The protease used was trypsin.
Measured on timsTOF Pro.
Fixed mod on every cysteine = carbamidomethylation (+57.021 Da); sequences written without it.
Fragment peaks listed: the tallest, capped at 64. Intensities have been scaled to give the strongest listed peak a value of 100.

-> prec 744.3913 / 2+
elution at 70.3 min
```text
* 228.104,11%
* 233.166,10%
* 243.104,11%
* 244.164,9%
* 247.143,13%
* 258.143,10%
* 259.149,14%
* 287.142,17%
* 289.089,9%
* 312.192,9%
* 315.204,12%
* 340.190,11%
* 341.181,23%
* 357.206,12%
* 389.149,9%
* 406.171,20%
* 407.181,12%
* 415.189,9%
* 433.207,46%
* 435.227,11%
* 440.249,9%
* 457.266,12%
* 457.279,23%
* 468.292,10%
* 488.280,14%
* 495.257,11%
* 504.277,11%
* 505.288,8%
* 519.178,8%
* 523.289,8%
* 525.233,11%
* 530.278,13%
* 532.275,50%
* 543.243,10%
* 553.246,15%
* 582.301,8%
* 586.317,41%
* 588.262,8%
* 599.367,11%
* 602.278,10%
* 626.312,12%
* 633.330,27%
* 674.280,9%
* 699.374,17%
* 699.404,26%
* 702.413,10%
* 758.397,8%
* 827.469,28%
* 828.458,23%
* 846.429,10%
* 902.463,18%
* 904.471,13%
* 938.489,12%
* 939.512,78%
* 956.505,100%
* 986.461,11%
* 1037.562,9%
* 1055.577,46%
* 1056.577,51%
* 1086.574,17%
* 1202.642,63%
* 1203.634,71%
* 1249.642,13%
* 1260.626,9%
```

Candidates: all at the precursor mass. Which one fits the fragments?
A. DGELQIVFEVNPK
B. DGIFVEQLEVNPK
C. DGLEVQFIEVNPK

B.

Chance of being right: 0.99
Interpreted peaks:
956.505: y8
1202.642: y10
1056.577: y9 13C
532.275: b5
1055.577: y9
433.207: b4
586.317: y5
827.469: y7
699.404: y6
457.279: y4
341.181: y3-NH3
902.463: b8
247.143: internal FV
938.489: y8-H2O
258.143: a3
440.249: y4-NH3
1037.562: y9-H2O
244.164: y2